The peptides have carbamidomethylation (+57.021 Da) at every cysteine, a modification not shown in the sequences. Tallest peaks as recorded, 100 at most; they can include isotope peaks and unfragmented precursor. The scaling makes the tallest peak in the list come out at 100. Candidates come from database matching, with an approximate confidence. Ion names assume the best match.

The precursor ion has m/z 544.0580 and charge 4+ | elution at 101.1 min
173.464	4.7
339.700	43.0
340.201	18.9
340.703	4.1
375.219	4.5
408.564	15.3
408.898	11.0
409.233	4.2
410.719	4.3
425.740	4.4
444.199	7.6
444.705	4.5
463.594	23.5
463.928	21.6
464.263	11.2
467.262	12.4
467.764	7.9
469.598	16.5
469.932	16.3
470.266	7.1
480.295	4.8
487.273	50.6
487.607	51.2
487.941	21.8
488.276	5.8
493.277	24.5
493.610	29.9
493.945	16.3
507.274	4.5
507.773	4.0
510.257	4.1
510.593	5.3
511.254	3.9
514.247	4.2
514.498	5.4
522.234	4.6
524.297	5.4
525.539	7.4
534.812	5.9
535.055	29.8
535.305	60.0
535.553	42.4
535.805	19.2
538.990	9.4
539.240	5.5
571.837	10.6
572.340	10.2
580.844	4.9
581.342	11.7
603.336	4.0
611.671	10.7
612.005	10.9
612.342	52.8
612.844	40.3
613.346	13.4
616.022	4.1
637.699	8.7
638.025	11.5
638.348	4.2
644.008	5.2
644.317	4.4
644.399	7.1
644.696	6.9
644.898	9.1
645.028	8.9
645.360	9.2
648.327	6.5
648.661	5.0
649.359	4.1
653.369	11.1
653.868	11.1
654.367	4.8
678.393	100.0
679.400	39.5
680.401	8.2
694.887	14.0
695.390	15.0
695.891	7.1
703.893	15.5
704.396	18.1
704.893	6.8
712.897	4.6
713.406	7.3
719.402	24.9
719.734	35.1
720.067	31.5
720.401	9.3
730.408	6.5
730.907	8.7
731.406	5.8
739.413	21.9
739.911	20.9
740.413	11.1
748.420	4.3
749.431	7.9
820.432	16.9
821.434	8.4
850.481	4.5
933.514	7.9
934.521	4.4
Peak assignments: 339.700 y6 2+, 340.201 y6 2+ 13C, 340.703 y6 2+ 13C2, 375.219 y7 2+, 408.564 y11 3+, 408.898 y11 3+ 13C, 409.233 y11 3+ 13C2, 410.719 b7-NH3 2+, 425.740 y8 2+, 467.262 y4-NH3, 480.295 b4-NH3, 507.274 y9 2+, 507.773 y9 2+ 13C, 524.297 b9 2+, 571.837 b10-H2O 2+, 572.340 b10-H2O 2+ 13C, 580.844 b10 2+, 581.342 y5, 603.336 y11-H2O 2+, 611.671 y16 3+, 612.005 y16 3+ 13C, 612.342 y11 2+, 612.844 y11 2+ 13C, 613.346 y11 2+ 13C2, 644.696 y17 3+, 645.028 y17 3+ 13C, 645.360 y17 3+ 13C2, 653.369 b11-H2O 2+, 653.868 b11-H2O 2+ 13C, 654.367 b11-H2O 2+ 13C2, 678.393 y6, 679.400 y6 13C, 680.401 y6 13C2, 703.893 b12-H2O 2+, 704.396 b12-H2O 2+ 13C, 704.893 b12-H2O 2+ 13C2, 712.897 b12 2+, 739.413 b13-H2O 2+, 739.911 b13-H2O 2+ 13C, 740.413 b13-H2O 2+ 13C2, 748.420 b13 2+, 749.431 y7, 820.432 b7-NH3, 821.434 b7-NH3 13C, 850.481 y8, 933.514 b8-NH3, 934.521 b8-NH3 13C
Match: QLVRPDQLPIYTAPPLHSK
How sure: near certain, 99%
PTMs: none
Formula: C100H161N27O27
Error: -1.2 ppm
Matched intensity: 46%
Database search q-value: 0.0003
Protein: MICOS complex subunit Mic27 (Apool, Q78IK4)
Location: 34-52
Species: Mus musculus
Neutral mass: 2172.203 Da
Residues whose order the peaks leave open: Q1-L2, R4-L8, P15-K19

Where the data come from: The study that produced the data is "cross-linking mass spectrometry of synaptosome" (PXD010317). Organism: Mus musculus. Sample details: run type: fraction series; strain: C57BL/6; material: hippocampus; extract: synaptosome fraction; treatment: DSSO cross-linking; fraction: SCX fraction 17. Protease for the digest: trypsin. The measurements used LTQ Orbitrap Elite as the mass spectrometer and CID for fragmentation.